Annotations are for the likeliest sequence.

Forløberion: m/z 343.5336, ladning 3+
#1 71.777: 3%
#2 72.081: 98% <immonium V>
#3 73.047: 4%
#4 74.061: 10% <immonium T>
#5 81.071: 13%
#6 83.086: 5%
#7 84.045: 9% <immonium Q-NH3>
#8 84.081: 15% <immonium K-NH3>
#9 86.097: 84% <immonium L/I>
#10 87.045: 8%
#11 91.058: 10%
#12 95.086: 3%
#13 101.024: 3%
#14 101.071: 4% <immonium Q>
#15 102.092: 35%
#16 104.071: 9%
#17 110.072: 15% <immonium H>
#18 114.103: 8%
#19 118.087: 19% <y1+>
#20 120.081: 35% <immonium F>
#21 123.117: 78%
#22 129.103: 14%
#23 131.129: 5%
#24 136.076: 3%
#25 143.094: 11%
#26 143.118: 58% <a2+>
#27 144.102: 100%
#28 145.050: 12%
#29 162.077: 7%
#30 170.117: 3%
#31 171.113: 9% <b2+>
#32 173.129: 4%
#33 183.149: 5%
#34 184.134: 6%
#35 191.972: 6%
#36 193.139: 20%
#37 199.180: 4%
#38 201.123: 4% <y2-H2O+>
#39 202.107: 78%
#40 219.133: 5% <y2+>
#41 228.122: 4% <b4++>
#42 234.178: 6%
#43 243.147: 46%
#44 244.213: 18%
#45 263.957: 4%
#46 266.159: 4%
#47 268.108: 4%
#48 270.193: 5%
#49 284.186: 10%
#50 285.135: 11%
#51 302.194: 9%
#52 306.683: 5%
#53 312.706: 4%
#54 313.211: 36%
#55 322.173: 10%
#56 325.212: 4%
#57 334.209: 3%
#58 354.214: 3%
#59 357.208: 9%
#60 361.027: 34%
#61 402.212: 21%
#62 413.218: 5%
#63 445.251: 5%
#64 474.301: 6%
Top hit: GLFHKQVTV (prob. 0.80); alternatively another sequence or form (prob. 0.20)
Measured neutral mass: 1027.579 Da

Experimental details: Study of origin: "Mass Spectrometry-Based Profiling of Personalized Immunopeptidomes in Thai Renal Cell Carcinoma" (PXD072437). Sample species: Homo sapiens. Recorded for this sample: material: kidney tumour tissue; clinical group: renal cell carcinoma; extract: HLA class I immunopeptides (W6/32 immunoprecipitation); fraction: 2. Digestion: none; peptides measured without protease treatment. Data acquired on Q Exactive HF.